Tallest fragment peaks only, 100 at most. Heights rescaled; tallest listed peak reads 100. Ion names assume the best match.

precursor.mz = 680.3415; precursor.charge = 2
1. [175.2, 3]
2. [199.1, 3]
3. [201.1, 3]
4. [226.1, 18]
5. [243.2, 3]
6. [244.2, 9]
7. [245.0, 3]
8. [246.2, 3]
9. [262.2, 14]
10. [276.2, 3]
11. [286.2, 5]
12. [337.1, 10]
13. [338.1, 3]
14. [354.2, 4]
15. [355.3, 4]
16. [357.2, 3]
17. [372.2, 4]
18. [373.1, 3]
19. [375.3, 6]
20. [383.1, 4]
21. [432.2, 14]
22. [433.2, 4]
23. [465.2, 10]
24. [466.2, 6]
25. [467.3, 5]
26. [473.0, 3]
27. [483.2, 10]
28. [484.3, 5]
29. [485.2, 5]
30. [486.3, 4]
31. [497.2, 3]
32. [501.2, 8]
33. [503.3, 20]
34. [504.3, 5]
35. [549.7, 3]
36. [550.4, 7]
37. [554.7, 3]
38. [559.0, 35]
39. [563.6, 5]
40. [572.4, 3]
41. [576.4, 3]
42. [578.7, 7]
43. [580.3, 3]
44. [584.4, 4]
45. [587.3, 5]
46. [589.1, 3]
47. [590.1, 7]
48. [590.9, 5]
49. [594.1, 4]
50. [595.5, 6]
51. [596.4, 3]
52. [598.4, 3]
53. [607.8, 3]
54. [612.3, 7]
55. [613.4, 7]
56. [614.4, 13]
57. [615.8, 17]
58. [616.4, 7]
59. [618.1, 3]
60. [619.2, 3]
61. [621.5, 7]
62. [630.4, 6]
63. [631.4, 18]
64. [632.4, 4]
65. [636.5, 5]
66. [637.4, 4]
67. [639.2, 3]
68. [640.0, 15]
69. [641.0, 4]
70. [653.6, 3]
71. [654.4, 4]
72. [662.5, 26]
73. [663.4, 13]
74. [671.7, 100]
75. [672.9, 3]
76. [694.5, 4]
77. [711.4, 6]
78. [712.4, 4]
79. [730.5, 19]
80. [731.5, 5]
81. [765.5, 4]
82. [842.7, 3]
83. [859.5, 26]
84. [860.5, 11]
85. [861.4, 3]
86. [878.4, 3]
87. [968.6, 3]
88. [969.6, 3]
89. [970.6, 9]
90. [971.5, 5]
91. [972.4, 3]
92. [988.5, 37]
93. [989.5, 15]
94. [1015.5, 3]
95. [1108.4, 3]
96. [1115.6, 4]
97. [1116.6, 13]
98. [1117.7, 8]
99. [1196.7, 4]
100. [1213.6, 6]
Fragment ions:
prec-H2O²⁺ 671.7
y9 988.5
y10²⁺ 559.0
y8 859.5
y5 503.3
y7 730.5
b2-H2O 226.1
y6 631.4
y11²⁺ 615.8
y9 13C 989.5
y4 432.2
y2 262.2
y10 1116.6
y6-NH3 614.4
y8 13C 860.5
b4-H2O 483.2
y9-H2O 970.6
b2 or y2-H2O 244.2
y10 13C 1117.7
b4 501.2
b5-H2O 612.3
b6-H2O 711.4
y3 375.3
b5 630.4
y5 13C 504.3
y7 13C 731.5
b3 372.2
y6 13C 632.4
b3-NH3 355.3
b3-H2O 354.2
y4 13C 433.2
b11-NH3 1196.7
ID: ENKEEVQAGLDK
Match probability: 99%
Other contenders: none close
Mass error: +0.5 ppm
Intensity explained: 60%
Bond coverage: 10 of 11
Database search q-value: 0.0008

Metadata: Recorded for this sample: organism: enrichment culture (Acetobacterium wieringae and Comamonas sp.); material: cells; medium: H2/bicarbonate minimal medium; treatment: no isoprene; time: 10 days. Enzyme: trypsin. How were the spectra acquired? On Orbitrap Fusion Lumos, using HCD. MS2 resolution: low (0.5 m/z tolerance).